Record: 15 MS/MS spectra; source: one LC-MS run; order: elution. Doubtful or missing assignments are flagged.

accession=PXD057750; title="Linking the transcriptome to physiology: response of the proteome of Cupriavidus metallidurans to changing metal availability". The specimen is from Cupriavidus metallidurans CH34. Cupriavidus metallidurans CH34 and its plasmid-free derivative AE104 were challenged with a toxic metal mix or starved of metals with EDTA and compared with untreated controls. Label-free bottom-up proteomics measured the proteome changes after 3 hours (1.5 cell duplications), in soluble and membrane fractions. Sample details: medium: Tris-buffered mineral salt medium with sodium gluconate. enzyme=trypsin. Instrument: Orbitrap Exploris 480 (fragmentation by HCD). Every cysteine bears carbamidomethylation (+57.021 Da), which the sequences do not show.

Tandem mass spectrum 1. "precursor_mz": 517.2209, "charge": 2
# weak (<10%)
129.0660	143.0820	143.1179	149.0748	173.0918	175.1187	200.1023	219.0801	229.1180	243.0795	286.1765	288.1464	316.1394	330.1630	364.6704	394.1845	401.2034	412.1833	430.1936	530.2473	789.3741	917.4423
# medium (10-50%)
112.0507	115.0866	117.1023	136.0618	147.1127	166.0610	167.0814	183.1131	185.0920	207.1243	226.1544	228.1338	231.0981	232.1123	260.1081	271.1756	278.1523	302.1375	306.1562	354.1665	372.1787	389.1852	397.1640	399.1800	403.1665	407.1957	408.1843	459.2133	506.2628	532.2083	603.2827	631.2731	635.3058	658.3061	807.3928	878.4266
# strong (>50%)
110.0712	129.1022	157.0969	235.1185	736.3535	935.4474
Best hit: unidentified
Observed mass: 1032.427 Da
Some peaks fit a peptide that may have been co-isolated: VGAATEVEMK, charge 2, m/z 517.76; its peaks: y_1 147.1127, b_2 157.0969, b_3 228.1338, y_2 278.1523, y_3 407.1957, y_4 506.2628, y_5 635.3058, y_6 736.3535, y_7 807.3928, y_8 878.4266, y_9 935.4474

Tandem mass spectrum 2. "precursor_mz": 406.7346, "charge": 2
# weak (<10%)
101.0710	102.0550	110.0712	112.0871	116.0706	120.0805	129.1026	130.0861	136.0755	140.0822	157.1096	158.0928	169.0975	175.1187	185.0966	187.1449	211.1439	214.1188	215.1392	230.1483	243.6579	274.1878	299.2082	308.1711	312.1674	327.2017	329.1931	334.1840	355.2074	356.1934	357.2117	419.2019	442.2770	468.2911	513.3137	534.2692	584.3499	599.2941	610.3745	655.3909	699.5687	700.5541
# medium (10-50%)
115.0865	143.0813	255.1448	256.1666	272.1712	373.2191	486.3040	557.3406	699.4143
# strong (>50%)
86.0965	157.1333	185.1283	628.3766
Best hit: ALAAPDVR, probability 40%; else something else, probability 60%
Observed mass: 811.455 Da
Labelled peaks: imm. L/I 86.0965, imm. R-NH3 112.0871, AA-CO internal 115.0865, AA internal 143.0813, y_1-H2O 157.1096, a_2 157.1333, y_1-NH3 158.0928, AP internal 169.0975, y_1 175.1187, b_2 185.1283, b_3 256.1666, y_2 274.1878, a_4 299.2082, b_4 327.2017
Probably mixed in: LAAAITPR, charge 2, m/z 406.75; its peaks: y_2 272.1712, y_3 373.2191, y_4 486.3040, y_5 557.3406, y_6 628.3766, y_7 699.4143

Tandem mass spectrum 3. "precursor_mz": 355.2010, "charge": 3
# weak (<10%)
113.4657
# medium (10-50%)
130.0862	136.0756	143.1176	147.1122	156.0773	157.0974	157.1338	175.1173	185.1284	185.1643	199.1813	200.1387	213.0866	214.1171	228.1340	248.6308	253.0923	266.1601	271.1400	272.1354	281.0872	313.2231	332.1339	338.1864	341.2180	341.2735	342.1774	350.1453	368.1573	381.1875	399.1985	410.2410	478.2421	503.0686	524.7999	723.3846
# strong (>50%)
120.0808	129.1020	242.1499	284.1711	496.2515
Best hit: unassigned
Observed mass: 1062.581 Da

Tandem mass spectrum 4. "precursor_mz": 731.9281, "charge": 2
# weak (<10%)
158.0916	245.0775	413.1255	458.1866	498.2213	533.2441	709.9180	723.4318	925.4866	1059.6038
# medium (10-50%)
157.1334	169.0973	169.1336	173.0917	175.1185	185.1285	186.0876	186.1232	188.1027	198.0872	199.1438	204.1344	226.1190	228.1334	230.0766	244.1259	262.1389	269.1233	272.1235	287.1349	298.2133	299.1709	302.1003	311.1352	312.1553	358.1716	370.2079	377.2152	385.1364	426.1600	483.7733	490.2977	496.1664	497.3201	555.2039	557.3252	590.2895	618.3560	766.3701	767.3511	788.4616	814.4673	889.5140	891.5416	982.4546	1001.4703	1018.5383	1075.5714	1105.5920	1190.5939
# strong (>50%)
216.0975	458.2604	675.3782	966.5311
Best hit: VGAIRPPTVPAGTAR, probability 60%; else something else, probability 40%
Observed mass: 1461.842 Da
Labelled peaks: y_1-NH3 158.0916, y_1 175.1185, b_3 228.1334, y_10²⁺ 483.7733, b_5 497.3201, y_12²⁺ 618.3560, b_9 891.5416, y_10 966.5311, y_11-NH3 1105.5920

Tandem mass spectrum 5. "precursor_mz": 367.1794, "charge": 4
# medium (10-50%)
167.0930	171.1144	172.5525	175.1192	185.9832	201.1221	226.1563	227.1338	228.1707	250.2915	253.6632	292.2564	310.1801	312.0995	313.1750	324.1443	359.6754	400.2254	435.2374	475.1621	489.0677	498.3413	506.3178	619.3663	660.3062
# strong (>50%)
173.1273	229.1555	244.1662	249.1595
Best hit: unidentified
Observed mass: 1464.688 Da

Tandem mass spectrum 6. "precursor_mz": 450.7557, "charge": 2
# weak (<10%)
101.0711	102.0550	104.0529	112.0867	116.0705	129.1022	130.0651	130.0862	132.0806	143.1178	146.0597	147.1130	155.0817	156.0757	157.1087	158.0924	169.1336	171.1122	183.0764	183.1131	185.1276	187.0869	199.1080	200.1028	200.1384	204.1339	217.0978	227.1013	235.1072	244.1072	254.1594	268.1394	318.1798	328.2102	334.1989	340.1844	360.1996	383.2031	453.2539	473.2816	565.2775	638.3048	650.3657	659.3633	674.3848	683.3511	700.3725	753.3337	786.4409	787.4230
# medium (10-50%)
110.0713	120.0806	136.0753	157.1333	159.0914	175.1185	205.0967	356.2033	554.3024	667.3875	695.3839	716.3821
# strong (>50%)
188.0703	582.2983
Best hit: LAGWIANR, probability 95%
Theoretical neutral mass: 899.4977 Da | From protein: ATP-dependent dethiobiotin synthetase BioD (bioD, Q1LS74) | Species: Cupriavidus metallidurans | Observed mass: 899.497 Da
Labelled peaks: imm. R-NH3 112.0867, y_1-H2O 157.1087, a_2 157.1333, y_1-NH3 158.0924, imm. W 159.0914, y_1 175.1185, b_2 185.1276, y_3 360.1996, y_4 473.2816, y_5 659.3633, y_6 716.3821, y_7 787.4230

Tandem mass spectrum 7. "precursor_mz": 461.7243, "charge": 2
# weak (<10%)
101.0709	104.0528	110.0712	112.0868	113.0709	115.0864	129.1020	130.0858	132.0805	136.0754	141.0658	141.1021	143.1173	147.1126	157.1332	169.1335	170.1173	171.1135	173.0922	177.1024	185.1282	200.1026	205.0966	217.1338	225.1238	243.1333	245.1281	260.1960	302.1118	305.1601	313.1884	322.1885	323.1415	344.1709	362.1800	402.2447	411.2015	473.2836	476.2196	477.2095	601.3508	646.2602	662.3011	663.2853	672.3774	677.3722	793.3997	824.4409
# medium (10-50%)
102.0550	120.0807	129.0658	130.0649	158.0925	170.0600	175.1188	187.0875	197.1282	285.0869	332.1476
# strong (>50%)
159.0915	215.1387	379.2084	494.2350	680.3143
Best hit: EIWDGFR, probability 99%
Theoretical neutral mass: 921.4345 Da | From protein: Xaa-Pro aminopeptidase (pepP, Q1LRA8) | Species: Cupriavidus metallidurans | Observed mass: 921.434 Da
Labelled peaks: a_1 102.0550, imm. R-NH3 112.0868, imm. F 120.0807, y_1-NH3 158.0925, imm. W 159.0915, y_1 175.1188, GF-CO internal 177.1024, GF internal 205.0966, a_2 215.1387, b_2-H2O 225.1238, b_2 243.1333, WD internal 302.1118, y_2-NH3 305.1601, y_2 322.1885, y_5-NH3²⁺ 332.1476, y_3-NH3 362.1800, y_3 379.2084, b_3-H2O 411.2015, y_4-H2O 476.2196, y_4-NH3 477.2095, y_4 494.2350, y_5-H2O 662.3011, y_5-NH3 663.2853, y_5 680.3143, y_6 793.3997

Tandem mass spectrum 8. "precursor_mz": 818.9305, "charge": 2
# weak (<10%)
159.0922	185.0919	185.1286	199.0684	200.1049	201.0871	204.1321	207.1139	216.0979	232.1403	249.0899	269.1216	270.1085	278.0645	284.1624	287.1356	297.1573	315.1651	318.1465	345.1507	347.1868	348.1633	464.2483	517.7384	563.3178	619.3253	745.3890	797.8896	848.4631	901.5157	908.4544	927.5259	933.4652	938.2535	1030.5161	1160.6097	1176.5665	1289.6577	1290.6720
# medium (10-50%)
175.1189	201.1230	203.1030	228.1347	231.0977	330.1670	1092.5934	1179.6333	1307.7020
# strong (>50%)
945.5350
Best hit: TEVQSFPTTTSLAVR, probability 90%
Theoretical neutral mass: 1635.8468 Da | From protein: Rhodanese-related sulfurtransferase (Rmet_2215, Q1LL82) | Species: Cupriavidus metallidurans | Observed mass: 1635.846 Da
Labelled peaks: y_1 175.1189, LA internal 185.1286, SL internal 201.1230, a_2 203.1030, QS internal 216.0979, VQ internal 228.1347, b_2 231.0977, VQS-H2O internal 297.1573, VQS internal 315.1651, b_3 330.1670, y_9-H2O 927.5259, y_9 945.5350, y_10 1092.5934, y_11 1179.6333, y_12-NH3 1290.6720, y_12 1307.7020

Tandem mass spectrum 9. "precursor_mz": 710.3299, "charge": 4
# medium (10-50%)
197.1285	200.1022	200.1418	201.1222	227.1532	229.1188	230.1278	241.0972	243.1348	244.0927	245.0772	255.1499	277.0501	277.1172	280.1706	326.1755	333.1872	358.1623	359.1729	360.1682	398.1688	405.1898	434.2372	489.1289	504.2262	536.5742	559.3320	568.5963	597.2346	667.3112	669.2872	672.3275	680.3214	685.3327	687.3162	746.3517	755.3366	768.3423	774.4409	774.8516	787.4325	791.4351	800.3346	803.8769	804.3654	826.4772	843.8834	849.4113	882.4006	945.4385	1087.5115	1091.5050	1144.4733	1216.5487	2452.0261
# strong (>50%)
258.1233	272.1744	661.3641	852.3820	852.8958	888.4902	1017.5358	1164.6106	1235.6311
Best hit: WIDEIEYSVPPHDADSFYDEVRR, probability 90%
Theoretical neutral mass: 2837.2933 Da | From protein: NAD binding site:FAD dependent oxidoreductase (Rmet_1140, Q1LPA0) | Species: Cupriavidus metallidurans | Observed mass: 2837.290 Da
Labelled peaks: a_2 272.1744, y_4²⁺ 280.1706, IDE internal 358.1623, SFY internal 398.1688, y_4 559.3320, y_14³⁺ 568.5963, y_12²⁺ 755.3366, b_6-H2O 768.3423, y_13²⁺ 803.8769, y_14-NH3²⁺ 843.8834, y_14²⁺ 852.3820, y_16²⁺ 945.4385, y_18²⁺ 1091.5050

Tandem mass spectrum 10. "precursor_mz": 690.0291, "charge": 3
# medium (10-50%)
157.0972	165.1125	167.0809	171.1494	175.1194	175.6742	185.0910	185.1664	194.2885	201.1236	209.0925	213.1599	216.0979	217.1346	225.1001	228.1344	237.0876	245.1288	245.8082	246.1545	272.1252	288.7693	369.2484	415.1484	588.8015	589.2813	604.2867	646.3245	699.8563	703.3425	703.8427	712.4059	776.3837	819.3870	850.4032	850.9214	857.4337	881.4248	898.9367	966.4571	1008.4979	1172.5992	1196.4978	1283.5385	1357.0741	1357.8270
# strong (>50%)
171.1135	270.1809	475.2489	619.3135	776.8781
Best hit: unassigned
Observed mass: 2067.065 Da

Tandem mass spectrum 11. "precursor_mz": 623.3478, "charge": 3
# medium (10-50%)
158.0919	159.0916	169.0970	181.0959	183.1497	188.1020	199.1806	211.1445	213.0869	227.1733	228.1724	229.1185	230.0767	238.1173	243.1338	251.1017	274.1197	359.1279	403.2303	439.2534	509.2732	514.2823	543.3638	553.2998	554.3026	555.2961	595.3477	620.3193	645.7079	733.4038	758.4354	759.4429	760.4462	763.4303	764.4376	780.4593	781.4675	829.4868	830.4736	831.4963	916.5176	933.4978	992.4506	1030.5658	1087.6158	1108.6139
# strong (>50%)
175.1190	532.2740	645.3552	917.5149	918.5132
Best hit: no peptide assigned
Observed mass: 1867.022 Da

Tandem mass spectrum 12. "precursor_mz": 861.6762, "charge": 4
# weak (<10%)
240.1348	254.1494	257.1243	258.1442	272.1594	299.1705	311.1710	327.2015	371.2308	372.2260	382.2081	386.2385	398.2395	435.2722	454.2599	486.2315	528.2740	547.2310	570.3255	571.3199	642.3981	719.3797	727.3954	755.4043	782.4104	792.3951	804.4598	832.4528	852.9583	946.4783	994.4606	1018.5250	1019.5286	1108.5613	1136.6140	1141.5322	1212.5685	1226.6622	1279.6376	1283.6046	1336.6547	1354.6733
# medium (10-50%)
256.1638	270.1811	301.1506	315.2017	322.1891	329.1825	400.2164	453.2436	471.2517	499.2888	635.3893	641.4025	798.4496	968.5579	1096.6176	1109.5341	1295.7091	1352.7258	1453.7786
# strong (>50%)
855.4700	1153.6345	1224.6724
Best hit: NDKLPDVPTFAEQGYKDYDVSAWYGVVAPAK, probability 60%; else something else, probability 40%
Observed mass: 3442.676 Da
Labelled peaks: y_3 315.2017, y_4 386.2385, b_4-H2O 453.2436, b_4 471.2517, y_7 641.4025, b_7 782.4104, y_8 804.4598
Probably mixed in: VAVTGAAGQIGYSLLFR, charge 2, m/z 861.98; its peaks: b_3 270.1811, y_2 322.1891, b_4 371.2308, y_3 435.2722, b_6 499.2888, b_7 570.3255, y_5 635.3893, b_9 755.4043, y_6 798.4496, y_7 855.4700, y_8 968.5579, y_9 1096.6176, y_10 1153.6345, y_11 1224.6724, y_12 1295.7091, y_13 1352.7258, y_14 1453.7786

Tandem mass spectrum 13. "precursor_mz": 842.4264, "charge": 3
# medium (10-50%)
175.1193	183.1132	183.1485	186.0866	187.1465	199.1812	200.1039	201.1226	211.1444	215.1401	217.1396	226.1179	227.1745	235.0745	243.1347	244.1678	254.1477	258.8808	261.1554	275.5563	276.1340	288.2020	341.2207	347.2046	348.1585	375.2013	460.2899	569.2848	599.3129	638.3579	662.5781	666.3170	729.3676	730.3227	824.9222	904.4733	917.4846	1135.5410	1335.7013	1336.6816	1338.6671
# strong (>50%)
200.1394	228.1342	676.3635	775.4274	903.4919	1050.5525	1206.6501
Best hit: unidentified
Observed mass: 2524.257 Da

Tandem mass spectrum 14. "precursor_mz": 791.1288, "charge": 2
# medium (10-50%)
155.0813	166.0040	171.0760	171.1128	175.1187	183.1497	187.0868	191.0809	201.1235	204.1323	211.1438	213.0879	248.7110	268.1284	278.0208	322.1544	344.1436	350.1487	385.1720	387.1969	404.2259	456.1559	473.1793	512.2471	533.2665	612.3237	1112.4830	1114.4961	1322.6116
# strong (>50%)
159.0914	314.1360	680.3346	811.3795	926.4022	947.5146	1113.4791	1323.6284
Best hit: no confident match
Observed mass: 1580.243 Da
Some peaks fit a peptide that may have been co-isolated: GMNDMLPTDAPLWDMFESAAR, charge 3, m/z 790.02; its peaks: y_1 175.1187, y_4 404.2259, y_5 533.2665, y_6 680.3346, y_7 811.3795, y_8 926.4022, y_9 1112.4830, y_11 1322.6116

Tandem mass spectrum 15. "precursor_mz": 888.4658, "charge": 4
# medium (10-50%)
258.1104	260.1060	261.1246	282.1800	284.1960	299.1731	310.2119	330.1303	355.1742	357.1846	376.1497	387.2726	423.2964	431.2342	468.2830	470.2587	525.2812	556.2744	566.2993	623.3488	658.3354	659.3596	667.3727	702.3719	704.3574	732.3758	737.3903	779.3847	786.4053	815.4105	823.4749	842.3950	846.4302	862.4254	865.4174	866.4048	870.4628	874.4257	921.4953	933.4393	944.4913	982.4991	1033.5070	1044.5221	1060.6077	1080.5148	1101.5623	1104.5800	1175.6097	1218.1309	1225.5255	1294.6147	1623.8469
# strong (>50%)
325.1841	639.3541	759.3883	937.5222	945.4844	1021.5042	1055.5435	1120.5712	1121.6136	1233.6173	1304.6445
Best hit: unidentified
Observed mass: 3549.834 Da
Some peaks fit a peptide that may have been co-isolated: AVLMVESEAHQLSEDVM[Oxidation]LGAVVYGHEQMQIAINAIHDLVR, charge 5, m/z 887.25; its peaks: b_3 284.1960, y_3 387.2726, y_5 639.3541, y_7 823.4749, y_8 937.5222